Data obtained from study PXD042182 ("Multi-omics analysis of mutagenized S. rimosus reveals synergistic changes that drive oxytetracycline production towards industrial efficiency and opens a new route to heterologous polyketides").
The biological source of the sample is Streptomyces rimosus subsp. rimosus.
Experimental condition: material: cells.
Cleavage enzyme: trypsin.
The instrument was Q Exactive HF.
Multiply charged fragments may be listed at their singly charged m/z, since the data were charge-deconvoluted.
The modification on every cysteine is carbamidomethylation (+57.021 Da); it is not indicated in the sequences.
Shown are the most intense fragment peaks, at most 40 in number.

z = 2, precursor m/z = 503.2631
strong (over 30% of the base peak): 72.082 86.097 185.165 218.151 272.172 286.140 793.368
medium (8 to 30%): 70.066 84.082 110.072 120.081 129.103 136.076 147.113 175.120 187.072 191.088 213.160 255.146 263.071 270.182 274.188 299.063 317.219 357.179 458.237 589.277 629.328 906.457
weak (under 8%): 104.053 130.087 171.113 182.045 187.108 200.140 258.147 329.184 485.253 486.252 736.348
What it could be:
1. VLGFMGEPR (0.99)
Matched intensity: 70%; Bonds covered: 7 of 8; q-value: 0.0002; Precursor neutral mass: 1004.512 Da
What each peak is:
immonium P 70.066
immonium V 72.082
immonium L/I 86.097
immonium M 104.053
immonium F 120.081
LG internal 171.113
y1 175.120
a2 185.165
GE internal 187.072
b2 213.160
y2-NH3 255.146
b3 270.182
y2 272.172
y5-H2O 2+ 286.140
y4 458.237
y5 589.277
y6 736.348
y7 793.368
y8 906.457